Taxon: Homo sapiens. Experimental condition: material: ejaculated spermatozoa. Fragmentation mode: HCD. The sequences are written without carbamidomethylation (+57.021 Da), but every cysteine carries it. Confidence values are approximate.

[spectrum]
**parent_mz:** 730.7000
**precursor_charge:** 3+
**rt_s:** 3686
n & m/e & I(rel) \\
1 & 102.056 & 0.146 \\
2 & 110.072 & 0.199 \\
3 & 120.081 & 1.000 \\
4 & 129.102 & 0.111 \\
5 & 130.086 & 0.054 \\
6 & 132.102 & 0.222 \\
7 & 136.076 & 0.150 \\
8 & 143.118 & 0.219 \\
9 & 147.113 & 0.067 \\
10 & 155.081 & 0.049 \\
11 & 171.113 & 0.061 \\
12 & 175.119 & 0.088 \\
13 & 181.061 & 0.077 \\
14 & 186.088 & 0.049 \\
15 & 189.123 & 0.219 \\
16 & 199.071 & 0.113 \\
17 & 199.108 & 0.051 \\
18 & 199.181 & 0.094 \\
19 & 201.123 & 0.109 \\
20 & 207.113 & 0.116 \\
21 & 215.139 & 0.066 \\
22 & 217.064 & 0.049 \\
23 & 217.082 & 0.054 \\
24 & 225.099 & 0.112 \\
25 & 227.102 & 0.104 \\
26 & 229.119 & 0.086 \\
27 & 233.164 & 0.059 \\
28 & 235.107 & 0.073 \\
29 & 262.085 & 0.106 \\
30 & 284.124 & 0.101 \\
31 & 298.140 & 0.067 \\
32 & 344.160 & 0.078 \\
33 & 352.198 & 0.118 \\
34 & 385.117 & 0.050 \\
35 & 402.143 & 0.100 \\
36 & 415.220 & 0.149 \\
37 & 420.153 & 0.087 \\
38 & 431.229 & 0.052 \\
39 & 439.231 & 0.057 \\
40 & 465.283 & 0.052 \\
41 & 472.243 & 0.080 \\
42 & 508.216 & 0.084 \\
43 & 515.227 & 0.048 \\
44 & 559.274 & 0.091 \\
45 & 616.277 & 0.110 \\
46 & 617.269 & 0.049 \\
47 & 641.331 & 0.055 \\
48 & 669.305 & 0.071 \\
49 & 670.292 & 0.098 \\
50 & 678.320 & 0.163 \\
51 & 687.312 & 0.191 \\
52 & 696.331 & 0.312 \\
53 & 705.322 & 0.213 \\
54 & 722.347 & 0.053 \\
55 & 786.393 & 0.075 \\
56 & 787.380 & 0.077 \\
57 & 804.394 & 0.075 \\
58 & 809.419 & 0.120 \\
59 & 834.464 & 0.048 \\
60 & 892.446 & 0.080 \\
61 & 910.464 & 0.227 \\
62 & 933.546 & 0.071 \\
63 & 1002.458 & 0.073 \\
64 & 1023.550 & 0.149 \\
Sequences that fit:
1. M[+15.9949]NGTLTAVESFLTIHSGPEGL [confident]
Modified residues: oxidation on M1; Elemental formula: C95H152N24O33S; Share of listed intensity explained: 74%; Protein: Saccharopine dehydrogenase-like oxidoreductase (SCCPDH, Q8NBX0); Protein positions: 170-190; Observed mass: 2189.078 Da
Explained peaks: immonium E (102.056) | immonium H (110.072) | immonium F (120.081) | y1 (132.102) | internal GP (155.081) | y2-H2O (171.113) | y2 (189.123) | internal ES-H2O (199.071) | internal PE-CO (199.108) | internal VE-CO (201.123) | internal SF-CO (207.113) | internal TL (215.139) | internal ES (217.082) | internal HS (225.099) | internal PE (227.102) | internal VE (229.119) | internal SF (235.107) | b2 (262.085) | internal GPE (284.124) | internal TIH (352.198) | b4-H2O (402.143) | y4 (415.220) | b4 (420.153) | internal TIHS (439.231) | internal LTIH (465.283) | y5 (472.243) | b5-H2O (515.227) | y6 (559.274) | b6-H2O (616.277) | b6-NH3 (617.269) | y7-H2O (678.320) | b7-H2O (687.312) | y7 (696.331) | b7 (705.322) | b8 (804.394) | y8 (809.419) | y9-H2O (892.446) | y9 (910.464) | b10-H2O (1002.458) | y10 (1023.550)